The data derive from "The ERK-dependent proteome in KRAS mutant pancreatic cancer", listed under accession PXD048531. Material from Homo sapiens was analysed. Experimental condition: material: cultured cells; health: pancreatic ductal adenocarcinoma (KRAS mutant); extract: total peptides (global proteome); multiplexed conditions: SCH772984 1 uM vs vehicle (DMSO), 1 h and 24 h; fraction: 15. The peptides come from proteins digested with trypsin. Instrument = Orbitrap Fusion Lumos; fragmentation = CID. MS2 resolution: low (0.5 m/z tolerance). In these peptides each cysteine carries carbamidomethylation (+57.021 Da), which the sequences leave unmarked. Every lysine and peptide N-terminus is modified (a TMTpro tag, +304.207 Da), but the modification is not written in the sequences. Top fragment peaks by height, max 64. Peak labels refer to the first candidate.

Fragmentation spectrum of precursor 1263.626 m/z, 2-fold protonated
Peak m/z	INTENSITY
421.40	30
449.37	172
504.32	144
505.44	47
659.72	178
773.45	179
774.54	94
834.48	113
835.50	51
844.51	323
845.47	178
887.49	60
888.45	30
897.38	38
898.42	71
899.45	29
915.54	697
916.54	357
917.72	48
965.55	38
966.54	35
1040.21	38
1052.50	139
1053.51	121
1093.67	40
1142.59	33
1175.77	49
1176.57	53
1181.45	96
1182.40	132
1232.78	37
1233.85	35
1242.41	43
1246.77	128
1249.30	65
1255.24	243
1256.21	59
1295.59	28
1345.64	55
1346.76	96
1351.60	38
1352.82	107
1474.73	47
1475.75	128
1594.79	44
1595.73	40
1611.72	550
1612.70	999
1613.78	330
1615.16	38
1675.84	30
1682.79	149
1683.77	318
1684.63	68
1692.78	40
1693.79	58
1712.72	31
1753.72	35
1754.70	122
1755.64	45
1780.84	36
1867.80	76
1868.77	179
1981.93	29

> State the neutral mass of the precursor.
Computed: 2525.237 Da. Method: (m/z − 1.00728) × 2.

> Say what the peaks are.
y4 at 504.32; y7 at 834.48; y8 at 965.55; y9 at 1052.50; y10 at 1181.45; y12 at 1351.60; y14 at 1611.72; y15 at 1682.79; y16 at 1753.72; y17 at 1867.80; b2 at 449.37; b5 at 773.45; b6 at 844.51; b7 at 915.54; b9 at 1175.77; b10 at 1232.78; b11 at 1345.64; b12 at 1474.73; b14 at 1692.78; y14-17 at 1594.79; b7-17 at 898.42; b14-17 at 1675.84; a2 at 421.40; a7 at 887.49; y4 isotope at 505.44; b5 isotope at 774.54; y7 isotope at 835.50; b6 isotope at 845.47; b7-17 isotope at 899.45; b7 isotope at 916.54; b10 isotope at 1233.85; y14-17 isotope at 1595.73

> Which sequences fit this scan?
GSPLNAAPYGIESMSQDTEVR
ID confidence: very strong, 99%

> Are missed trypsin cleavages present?
The peptide contains none.